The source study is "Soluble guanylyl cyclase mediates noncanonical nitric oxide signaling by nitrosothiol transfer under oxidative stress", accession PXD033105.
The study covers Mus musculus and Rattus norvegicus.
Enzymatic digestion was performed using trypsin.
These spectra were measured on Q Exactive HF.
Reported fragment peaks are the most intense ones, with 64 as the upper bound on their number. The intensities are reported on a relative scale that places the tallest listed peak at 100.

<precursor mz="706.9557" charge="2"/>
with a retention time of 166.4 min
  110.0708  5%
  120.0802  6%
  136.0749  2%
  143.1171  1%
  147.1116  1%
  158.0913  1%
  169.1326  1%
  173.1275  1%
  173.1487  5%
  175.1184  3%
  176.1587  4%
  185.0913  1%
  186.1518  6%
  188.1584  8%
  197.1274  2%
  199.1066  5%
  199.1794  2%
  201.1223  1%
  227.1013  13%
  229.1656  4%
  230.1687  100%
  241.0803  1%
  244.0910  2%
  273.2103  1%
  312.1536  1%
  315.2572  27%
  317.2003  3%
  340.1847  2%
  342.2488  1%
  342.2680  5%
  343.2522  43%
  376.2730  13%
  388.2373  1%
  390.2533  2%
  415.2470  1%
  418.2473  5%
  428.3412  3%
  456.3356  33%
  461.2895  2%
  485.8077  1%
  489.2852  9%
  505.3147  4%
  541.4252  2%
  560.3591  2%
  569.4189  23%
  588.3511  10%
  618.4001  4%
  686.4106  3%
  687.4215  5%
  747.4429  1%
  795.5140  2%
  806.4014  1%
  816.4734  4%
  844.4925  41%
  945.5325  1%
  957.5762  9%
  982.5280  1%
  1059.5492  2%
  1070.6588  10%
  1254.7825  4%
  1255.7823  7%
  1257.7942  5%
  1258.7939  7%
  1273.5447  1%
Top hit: (tmt)-IIIPEIQ(deam)K(tmt)
Confidence: confident, 99%
PTMs: a TMT 6/10/11-plex tag on the N-terminus, deamidation on Q7 and a TMT 6/10/11-plex tag on K8
Molecular formula: C61[13C]8H119N11[15N]2O17
Mass error: -6.2 ppm
Share of listed intensity explained: 69%
Bonds covered: 7 of 7
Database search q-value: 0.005
Assignments:
  110.0708  5% ?
  120.0802  6% ?
  136.0749  2% ?
  143.1171  1% ?
  147.1116  1% ?
  158.0913  1% ?
  169.1326  1% ?
  173.1275  1% ?
  173.1487  5% ?
  175.1184  3% ?
  176.1587  4% ?
  185.0913  1% ?
  186.1518  6% ?
  188.1584  8% ?
  197.1274  2% ?
  199.1066  5% internal PE-28
  199.1794  2% ?
  201.1223  1% ?
  227.1013  13% internal PE
  229.1656  4% ?
  230.1687  100% cleaved tag
  241.0803  1% ?
  244.0910  2% ?
  273.2103  1% ?
  312.1536  1% ?
  315.2572  27% a1
  317.2003  3% ?
  340.1847  2% internal IPE
  342.2488  1% ?
  342.2680  5% ?
  343.2522  43% b1
  376.2730  13% y1
  388.2373  1% ?
  390.2533  2% ?
  415.2470  1% ?
  418.2473  5% ?
  428.3412  3% a2
  456.3356  33% b2
  461.2895  2% ?
  485.8077  1% ?
  489.2852  9% ?
  505.3147  4% y2
  541.4252  2% a3
  560.3591  2% ?
  569.4189  23% b3
  588.3511  10% ?
  618.4001  4% y3
  686.4106  3% ?
  687.4215  5% ?
  747.4429  1% y4
  795.5140  2% b5
  806.4014  1% ?
  816.4734  4% ?
  844.4925  41% y5
  945.5325  1% ?
  957.5762  9% y6
  982.5280  1% ?
  1059.5492  2% ?
  1070.6588  10% y7
  1254.7825  4% ?
  1255.7823  7% ?
  1257.7942  5% ?
  1258.7939  7% ?
  1273.5447  1% ?